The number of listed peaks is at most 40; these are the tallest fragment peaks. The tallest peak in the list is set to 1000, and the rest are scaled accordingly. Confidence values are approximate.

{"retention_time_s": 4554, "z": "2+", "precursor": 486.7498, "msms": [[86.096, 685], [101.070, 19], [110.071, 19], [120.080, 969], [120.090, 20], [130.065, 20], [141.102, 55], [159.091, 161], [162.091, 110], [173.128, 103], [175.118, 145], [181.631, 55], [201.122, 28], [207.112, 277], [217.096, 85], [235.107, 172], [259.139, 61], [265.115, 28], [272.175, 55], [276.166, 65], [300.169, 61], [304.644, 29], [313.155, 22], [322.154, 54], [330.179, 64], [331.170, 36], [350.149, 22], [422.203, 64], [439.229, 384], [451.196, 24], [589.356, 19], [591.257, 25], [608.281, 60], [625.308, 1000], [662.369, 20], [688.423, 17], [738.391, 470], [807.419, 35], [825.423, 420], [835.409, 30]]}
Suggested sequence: FSIWYTR
Certainty: secure, 99%
Other possibilities: none in contention
Modified residues: none; Elemental formula: C48H65N11O11; Calculated mass: 971.4865 Da; Error: -1.5 ppm; Share of listed intensity explained: 93%; Backbone bonds with an ion: 6 of 6
Peak assignments:
mz,ion
175.12,y1 +R
276.17,y2 +T
439.23,y3 +Y
625.31,y4 +W
313.16,y4²⁺
738.39,y5 +I
825.42,y6 +S
235.11,b2 +FS
259.14,y2-NH3
422.20,y3-NH3
608.28,y4-NH3
304.64,y4-NH3²⁺
807.42,y6-H2O
217.10,b2-H2O
330.18,b3-H2O
207.11,a2
173.13,int. SI-CO
201.12,int. SI
265.12,int. YT
272.18,int. IW-CO
300.17,int. IW
322.15,int. WY-CO
350.15,int. WY
451.20,int. WYT
86.10,imm(L/I)
120.08,imm(F)
159.09,imm(W)

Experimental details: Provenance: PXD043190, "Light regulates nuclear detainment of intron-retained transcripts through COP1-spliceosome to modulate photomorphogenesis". Source organism: Arabidopsis thaliana. Sample details: genotype: DCS3 overexpression (HA tag); treatment: immunoprecipitation bait DCS3 (HA tag). The peptides result from digestion with trypsin. Fragmentation: HCD; instrument: Orbitrap Fusion.